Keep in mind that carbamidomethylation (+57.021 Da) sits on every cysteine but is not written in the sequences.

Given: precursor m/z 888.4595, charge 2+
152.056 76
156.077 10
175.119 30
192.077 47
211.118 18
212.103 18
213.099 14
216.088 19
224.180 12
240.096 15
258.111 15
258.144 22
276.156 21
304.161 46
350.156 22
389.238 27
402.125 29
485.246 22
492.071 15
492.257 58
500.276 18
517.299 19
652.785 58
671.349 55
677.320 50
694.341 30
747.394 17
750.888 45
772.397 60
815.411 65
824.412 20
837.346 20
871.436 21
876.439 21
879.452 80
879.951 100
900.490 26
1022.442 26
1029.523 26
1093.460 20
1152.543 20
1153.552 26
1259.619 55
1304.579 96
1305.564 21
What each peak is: 276.156 y2, 389.238 y3, 517.299 y4, 747.394 y6, 876.439 y7, 485.246 b4, 671.349 b6, 772.397 b7, 900.490 b8, 1029.523 b9, 1259.619 b11, 694.341 b12^2, 750.888 b13^2, 815.411 b14^2, 258.144 y2-H2O, 500.276 y4-NH3, 211.118 b2-NH3, 879.452 prec-H2O^2, 879.951 prec-NH3^2, 240.096 QE-H2O internal, 258.111 QE internal
Candidate: ARQESVTKETEQLEK
How sure: 99%
Not ruled out: none close
Modifications: none
Molecular formula: C73H126N22O29
Theoretical neutral mass: 1774.9061 Da
Precursor mass error: -0.9 ppm
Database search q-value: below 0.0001
Protein match: Membrane fusion protein (MFP) family protein (SPO3729, Q5LM35)
Protein positions: 147-161
Organism: Ruegeria pomeroyi
Precursor neutral mass: 1774.904 Da

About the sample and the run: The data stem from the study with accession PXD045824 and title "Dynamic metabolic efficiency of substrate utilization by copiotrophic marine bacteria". Organisms in this study: Alteromonas macleodii and Ruegeria pomeroyi DSS-3. The sample: strain: DSS-3; material: cells; medium: glucose + acetate. Protease: trypsin. These spectra were measured on Orbitrap Fusion.